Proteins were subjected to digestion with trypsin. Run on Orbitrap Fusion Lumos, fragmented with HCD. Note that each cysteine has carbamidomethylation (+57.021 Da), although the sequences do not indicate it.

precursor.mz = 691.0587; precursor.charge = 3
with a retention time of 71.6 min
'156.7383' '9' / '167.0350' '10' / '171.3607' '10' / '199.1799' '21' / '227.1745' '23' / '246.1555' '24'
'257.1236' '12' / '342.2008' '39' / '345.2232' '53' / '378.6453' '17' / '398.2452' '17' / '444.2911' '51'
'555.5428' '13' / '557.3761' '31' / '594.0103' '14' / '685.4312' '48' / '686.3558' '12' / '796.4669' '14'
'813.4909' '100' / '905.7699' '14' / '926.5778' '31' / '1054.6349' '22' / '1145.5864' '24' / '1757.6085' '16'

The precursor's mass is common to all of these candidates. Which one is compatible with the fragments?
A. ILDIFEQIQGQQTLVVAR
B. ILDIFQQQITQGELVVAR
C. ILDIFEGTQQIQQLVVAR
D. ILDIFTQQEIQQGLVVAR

Option C. The matched b and y ions number 6 for A, 6 for B, 11 for C and 6 for D.

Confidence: 99%
Labelled peaks:
246.1555	y_2 +AR
345.2232	y_3 +V
444.2911	y_4 +V
557.3761	y_5 +L
685.4312	y_6 +Q
813.4909	y_7 +Q
926.5778	y_8 +I
1054.6349	y_9 +Q
227.1745	b_2 +IL
342.2008	b_3 +D
1145.5864	b_10
796.4669	y_7-NH3
199.1799	a_2
257.1236	QQ internal